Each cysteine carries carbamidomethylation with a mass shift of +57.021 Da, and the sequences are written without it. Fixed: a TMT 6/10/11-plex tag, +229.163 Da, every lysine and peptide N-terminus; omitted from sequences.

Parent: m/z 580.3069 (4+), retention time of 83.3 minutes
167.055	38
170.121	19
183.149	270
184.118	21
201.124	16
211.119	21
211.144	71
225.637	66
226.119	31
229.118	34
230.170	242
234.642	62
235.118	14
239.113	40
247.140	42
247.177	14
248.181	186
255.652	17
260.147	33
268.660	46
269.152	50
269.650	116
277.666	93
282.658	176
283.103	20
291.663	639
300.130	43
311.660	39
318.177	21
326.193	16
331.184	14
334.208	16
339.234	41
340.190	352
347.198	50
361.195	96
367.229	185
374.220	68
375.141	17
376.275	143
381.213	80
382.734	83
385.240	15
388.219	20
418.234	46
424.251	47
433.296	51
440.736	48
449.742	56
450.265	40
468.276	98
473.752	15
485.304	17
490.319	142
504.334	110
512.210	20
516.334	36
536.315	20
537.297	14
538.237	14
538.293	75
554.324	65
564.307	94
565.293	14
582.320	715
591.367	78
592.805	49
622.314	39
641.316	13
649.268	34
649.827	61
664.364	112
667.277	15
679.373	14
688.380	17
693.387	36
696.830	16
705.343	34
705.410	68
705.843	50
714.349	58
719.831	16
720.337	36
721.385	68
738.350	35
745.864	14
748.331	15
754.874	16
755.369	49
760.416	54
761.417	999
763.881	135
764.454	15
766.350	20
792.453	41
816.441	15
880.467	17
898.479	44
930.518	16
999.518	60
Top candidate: HTNPIVENGQTHPCQK
Confidence: 99%
Competing matches: -
Modifications: only the fixed ones; Chemical formula: C93[13C]8H162N28[15N]2O30S; Mass error: -0.8 ppm; Intensity explained: 70%; Neutral mass: 2317.198 Da; Stretches of unproven order: G9-Q10
Fragment matches:
* 761.417 = y4
* 582.320 = b3
* 291.663 = b3++
* 340.190 = b4++
* 183.149 = int PI-CO
* 230.170 = tag ion
* 367.229 = b1
* 282.658 = b3-H2O++
* 376.275 = y1
* 763.881 = y11++
* 664.364 = y3
* 504.334 = y2
* 468.276 = b2
* 564.307 = b3-H2O
* 381.213 = y4++
* 211.144 = int PI
* 225.637 = b2-H2O++
* 554.324 = a3
* 234.642 = b2++
* 649.827 = y9++
* 999.518 = y6
* 714.349 = y10++
* 449.742 = y5++
* 705.843 = y10-H2O++ M+1
* 592.805 = y8++
* 755.369 = y11-NH3++
* 898.479 = y5
* 300.130 = int NGQ
* 792.453 = b5
* 339.234 = a1
* 239.113 = int TH
* 450.265 = b2-H2O
* 705.343 = y10-H2O++
* 229.118 = int VE
* 184.118 = b1++
* 211.119 = int TH-CO
* 388.219 = b5-NH3++
* 201.124 = int VE-CO
* 754.874 = y11-H2O++
* 235.118 = int HP
* 331.184 = b4-H2O++
* 679.373 = b4
* 565.293 = b3-NH3
* 641.316 = y9-NH3++

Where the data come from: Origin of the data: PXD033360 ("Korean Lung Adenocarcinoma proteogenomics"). In terms of species, the sample is from Homo sapiens. The sample: material: lung tissue; clinical group: never-smoker lung adenocarcinoma without EGFR or ALK alteration; extract: tryptic peptides, high-pH reversed-phase fraction, global proteome; fraction: 11. Digestion protease: trypsin. Instrument: Q Exactive (fragmentation by HCD).